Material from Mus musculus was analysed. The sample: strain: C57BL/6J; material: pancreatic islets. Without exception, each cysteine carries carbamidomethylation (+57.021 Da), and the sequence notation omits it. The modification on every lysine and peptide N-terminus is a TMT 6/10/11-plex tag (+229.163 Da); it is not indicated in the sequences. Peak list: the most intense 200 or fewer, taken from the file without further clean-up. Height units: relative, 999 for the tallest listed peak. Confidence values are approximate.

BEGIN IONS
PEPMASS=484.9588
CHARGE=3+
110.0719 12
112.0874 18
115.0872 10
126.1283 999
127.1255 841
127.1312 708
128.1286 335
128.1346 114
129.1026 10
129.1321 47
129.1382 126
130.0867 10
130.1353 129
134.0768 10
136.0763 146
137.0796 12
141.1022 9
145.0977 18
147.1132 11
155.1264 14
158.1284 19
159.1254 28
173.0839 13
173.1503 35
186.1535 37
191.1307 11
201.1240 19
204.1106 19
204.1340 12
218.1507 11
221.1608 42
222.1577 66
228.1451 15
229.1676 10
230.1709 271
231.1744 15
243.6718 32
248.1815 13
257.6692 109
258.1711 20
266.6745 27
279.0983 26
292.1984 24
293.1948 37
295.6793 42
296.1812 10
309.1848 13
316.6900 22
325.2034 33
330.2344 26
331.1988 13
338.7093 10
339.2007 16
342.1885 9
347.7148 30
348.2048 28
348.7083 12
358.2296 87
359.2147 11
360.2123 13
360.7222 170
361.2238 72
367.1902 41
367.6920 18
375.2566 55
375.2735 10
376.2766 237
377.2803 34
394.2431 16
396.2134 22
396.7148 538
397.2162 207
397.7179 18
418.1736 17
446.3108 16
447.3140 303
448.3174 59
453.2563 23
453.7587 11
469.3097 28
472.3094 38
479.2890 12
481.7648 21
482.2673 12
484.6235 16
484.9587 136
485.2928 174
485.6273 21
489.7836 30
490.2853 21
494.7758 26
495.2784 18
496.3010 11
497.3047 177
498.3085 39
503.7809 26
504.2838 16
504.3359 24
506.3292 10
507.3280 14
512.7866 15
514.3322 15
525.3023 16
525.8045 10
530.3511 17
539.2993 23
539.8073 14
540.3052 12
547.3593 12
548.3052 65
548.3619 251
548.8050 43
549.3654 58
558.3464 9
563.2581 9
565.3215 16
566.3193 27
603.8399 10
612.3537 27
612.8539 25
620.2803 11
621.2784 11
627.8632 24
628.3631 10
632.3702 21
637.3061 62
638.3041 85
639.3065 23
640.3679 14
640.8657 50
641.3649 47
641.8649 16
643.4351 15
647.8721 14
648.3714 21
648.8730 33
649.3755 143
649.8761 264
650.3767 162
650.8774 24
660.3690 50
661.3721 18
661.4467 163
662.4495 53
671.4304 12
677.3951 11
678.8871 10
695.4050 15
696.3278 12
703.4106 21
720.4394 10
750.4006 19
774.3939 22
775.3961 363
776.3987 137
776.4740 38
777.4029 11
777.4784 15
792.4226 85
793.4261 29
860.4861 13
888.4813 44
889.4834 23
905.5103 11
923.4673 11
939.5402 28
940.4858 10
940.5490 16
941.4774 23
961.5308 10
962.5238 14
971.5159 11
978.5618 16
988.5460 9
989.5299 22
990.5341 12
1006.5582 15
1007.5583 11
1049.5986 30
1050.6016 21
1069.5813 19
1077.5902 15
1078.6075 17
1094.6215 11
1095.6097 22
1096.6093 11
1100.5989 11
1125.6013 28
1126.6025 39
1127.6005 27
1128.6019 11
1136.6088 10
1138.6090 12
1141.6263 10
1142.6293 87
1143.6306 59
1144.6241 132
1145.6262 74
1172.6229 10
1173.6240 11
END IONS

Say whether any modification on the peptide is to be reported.
Yes, deamidation on N4.

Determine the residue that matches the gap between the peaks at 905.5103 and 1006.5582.
Delta = 101.0479; match: threonine (T) (residue mass 101.0477).

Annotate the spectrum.
376.2766 → y1
447.3140 → y2
548.3619 → y3
661.4467 → y4
776.4740 → y5
939.5402 → y6
358.2296 → b1
514.3322 → b2
257.6692 → b2(2+)
677.3951 → b3
339.2007 → b3(2+)
792.4226 → b4
396.7148 → b4(2+)
905.5103 → b5
453.2563 → b5(2+)
1006.5582 → b6
503.7809 → b6(2+)
1077.5902 → b7
539.2993 → b7(2+)
530.3511 → y3-H2O
643.4351 → y4-H2O
1078.6075 → y7-NH3
497.3047 → b2-NH3
660.3690 → b3-NH3
775.3961 → b4-NH3
888.4813 → b5-NH3
988.5460 → b6-H2O
989.5299 → b6-NH3
494.7758 → b6-H2O(2+)
330.2344 → a1
978.5618 → a6
1049.5986 → a7
484.9587 → precursor(3+)
279.0983 → YN(+0.98) internal
112.0874 → Imm-R-NH3
136.0763 → Imm-Y
230.1709 → intact tag
126.1283 → reporter ion
127.1255 → reporter ion
127.1312 → reporter ion
128.1286 → reporter ion
128.1346 → reporter ion
129.1321 → reporter ion
129.1382 → reporter ion
130.1353 → reporter ion
137.0796 → Imm-Y iso1
231.1744 → intact tag iso1
258.1711 → b2(2+) iso1
377.2803 → y1 iso1
397.2162 → b4(2+) iso1
397.7179 → b4(2+) iso2
448.3174 → y2 iso1
453.7587 → b5(2+) iso1
485.2928 → precursor(3+) iso1
485.6273 → precursor(3+) iso2
495.2784 → b6-H2O(2+) iso1
498.3085 → b2-NH3 iso1
504.2838 → b6(2+) iso1
539.8073 → b7(2+) iso1
540.3052 → b7(2+) iso2
549.3654 → y3 iso1
661.3721 → b3-NH3 iso1
662.4495 → y4 iso1
776.3987 → b4-NH3 iso1
777.4029 → b4-NH3 iso2
777.4784 → y5 iso1
793.4261 → b4 iso1
889.4834 → b5-NH3 iso1
940.5490 → y6 iso1
990.5341 → b6-NH3 iso1
1007.5583 → b6 iso1
1050.6016 → a7 iso1

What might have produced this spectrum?
QRYN(+0.98)LTAK
P(correct): 0.99

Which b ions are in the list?
b1, b2, b3, b4, b5, b6 and b7.

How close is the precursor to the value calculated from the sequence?
Error +3.0 ppm vs. calculated m/z 484.9573.

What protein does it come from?
Tripeptidyl-peptidase 1 (Tpp1, O89023), residues 206 to 213.